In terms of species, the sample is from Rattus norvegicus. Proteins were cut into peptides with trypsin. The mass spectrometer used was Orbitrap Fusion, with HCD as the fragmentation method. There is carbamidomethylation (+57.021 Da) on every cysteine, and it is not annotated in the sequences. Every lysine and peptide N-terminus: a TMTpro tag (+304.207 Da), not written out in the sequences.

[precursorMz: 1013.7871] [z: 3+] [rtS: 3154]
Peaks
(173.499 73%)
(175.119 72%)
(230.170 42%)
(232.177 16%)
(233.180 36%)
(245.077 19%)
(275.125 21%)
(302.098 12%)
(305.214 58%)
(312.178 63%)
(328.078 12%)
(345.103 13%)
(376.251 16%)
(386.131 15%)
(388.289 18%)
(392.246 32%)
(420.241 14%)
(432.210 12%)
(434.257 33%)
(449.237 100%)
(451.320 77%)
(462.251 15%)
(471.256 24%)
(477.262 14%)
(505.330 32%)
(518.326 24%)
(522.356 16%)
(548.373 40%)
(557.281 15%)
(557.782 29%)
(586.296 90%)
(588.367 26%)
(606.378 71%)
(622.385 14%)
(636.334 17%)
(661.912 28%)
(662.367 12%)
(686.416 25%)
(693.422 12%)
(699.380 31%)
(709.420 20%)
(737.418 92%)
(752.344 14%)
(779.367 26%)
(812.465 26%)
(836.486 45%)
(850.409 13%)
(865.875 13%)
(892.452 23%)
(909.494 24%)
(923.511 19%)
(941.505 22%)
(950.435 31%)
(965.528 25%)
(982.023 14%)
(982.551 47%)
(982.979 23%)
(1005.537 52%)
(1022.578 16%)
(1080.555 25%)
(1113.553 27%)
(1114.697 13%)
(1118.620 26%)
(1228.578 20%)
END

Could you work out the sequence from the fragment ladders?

The precursor is at m/z 1013.7871, its charge is 3+, and its neutral mass is 3038.339 Da.

y ladder from the C-terminus, baseline water + proton = 19.018:
y1 175.119: +156.101 = R
y2 312.178: +137.059 = H
y3 449.237: +137.059 = H
y4 586.296: +137.059 = H
y5 699.380: +113.084 = L/I
y6 812.465: +113.085 = L/I
y7 941.505: +129.040 = E
y9 1113.553: +172.048 = a gap that fits D + G (order open)
y10 1228.578: +115.025 = D
MH+ exceeds the last y ion by 1810.77, corresponding to residues not identified by this step

b series, reading in from the N-terminus, initial value a proton (1.007):
b1 392.246: +391.239 = S with the terminal +304.21
b2 505.330: +113.084 = L/I
b3 606.378: +101.048 = T
b4 737.418: +131.040 = M
b5 836.486: +99.068 = V
b6 965.528: +129.042 = E
b7 1080.555: +115.027 = D

Across the two ladders, b 1080.555 to the complement of y 1228.578: 731.22 = residues not identified by this step

From these steps alone: SLTMVED{731.22}D{172.048}ELLHHHR. Any L could be I.

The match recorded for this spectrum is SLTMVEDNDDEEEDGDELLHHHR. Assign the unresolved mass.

- NDDEEE: calculated 731.225, observed 731.22
- GD: calculated 172.048, observed 172.048
Total: 3038.348 Da calculated, 3038.339 Da from the precursor.

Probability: 99%
Explained peaks:
  175.119 y1+
  245.077 int(ED)
  275.125 int(HH)
  302.098 int(EDG)
  305.214 tag ion
  312.178 y2+
  345.103 int(DND)
  392.246 b1+
  432.210 y3-NH3+
  449.237 y3+
  462.251 y7-H2O++
  471.256 y7++
  505.330 b2+
  557.281 y9++
  586.296 y4+
  588.367 b3-H2O+
  606.378 b3+
  699.380 y5+
  709.420 a4+
  737.418 b4+
  812.465 y6+
  836.486 b5+
  865.875 y14++
  941.505 y7+
  965.528 b6+
  1080.555 b7+
  1113.553 y9+
  1228.578 y10+